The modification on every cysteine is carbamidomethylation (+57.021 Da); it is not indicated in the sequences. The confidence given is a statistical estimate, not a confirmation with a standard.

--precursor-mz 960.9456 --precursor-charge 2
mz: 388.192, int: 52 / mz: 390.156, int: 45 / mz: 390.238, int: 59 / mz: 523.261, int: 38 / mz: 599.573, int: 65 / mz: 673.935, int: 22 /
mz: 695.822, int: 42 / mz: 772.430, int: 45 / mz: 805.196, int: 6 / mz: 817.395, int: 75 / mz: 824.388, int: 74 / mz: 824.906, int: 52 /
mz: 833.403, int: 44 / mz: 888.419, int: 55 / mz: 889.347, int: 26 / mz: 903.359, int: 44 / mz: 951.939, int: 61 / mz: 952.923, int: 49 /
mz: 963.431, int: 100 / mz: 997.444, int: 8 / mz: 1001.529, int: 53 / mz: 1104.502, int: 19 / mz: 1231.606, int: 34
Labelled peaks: [(523.26, "y4+"), (817.40, "y6+ +FF"), (888.42, "y7+ +A"), (1001.53, "y8+ +L"), (695.82, "y11++ +CQT"), (824.39, "y14++ +GSL"), (1104.50, "b11+"), (903.36, "b9-NH3+"), (951.94, "precursor-H2O++")]
Proposed peptide: GSEGSLCQTLAFFGQYR
Probability correct: 0.90
Molecular formula: C84H125N23O27S
Precursor error: -3.6 ppm
Bond coverage: 6 of 16

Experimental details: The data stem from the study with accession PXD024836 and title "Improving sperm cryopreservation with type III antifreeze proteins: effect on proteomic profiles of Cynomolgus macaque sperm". The sample: organism: Macaca fascicularis; material: sperm. Digestion: trypsin. The mass spectrometer was timsTOF Pro.